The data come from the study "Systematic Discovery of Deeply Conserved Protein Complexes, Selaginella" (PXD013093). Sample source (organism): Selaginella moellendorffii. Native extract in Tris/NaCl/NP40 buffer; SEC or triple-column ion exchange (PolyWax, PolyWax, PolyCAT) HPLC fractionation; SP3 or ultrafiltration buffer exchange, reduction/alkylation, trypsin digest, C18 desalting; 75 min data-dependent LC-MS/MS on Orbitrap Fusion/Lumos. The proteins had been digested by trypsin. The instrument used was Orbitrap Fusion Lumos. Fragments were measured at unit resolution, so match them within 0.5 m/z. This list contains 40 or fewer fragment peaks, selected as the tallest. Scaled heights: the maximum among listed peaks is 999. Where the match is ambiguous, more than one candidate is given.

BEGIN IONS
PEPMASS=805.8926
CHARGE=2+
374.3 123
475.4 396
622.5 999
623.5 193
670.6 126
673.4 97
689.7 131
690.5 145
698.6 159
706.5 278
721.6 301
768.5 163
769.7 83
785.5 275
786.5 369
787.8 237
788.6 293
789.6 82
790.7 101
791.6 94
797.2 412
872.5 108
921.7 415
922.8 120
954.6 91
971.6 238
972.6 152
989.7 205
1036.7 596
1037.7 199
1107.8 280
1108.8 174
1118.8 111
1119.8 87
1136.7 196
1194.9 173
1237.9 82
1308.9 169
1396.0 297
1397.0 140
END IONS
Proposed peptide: SQSNSADISVFTAQR
Chance of being right: 99%
Molecular formula: C66H107N21O26
Mass error: +0.6 ppm
Share of listed intensity explained: 79%
Bonds covered: 10 of 14
Source protein: Amine oxidase domain-containing protein (SELMODRAFT_446650, D8ST96)
Position in protein: 171-185
Precursor neutral mass: 1609.771 Da
Stretches of unproven order: S1-Q2, I8-S9, A13-R15
Peak assignments:
  374.3 y3
  475.4 y4
  622.5 y5
  623.5 y5 M+1
  673.4 b7-NH3
  690.5 b7
  698.6 y13 2+
  721.6 y6
  785.5 b8-H2O
  786.5 b8-NH3
  797.2 precursor-H2O 2+
  872.5 b9-H2O
  921.7 y8
  922.8 y8 M+1
  971.6 b10-H2O
  989.7 b10
  1036.7 y9
  1037.7 y9 M+1
  1107.8 y10
  1108.8 y10 M+1
  1118.8 b11-H2O
  1119.8 b11-H2O M+1
  1136.7 b11
  1194.9 y11
  1237.9 b12
  1308.9 y12
  1396.0 y13
  1397.0 y13 M+1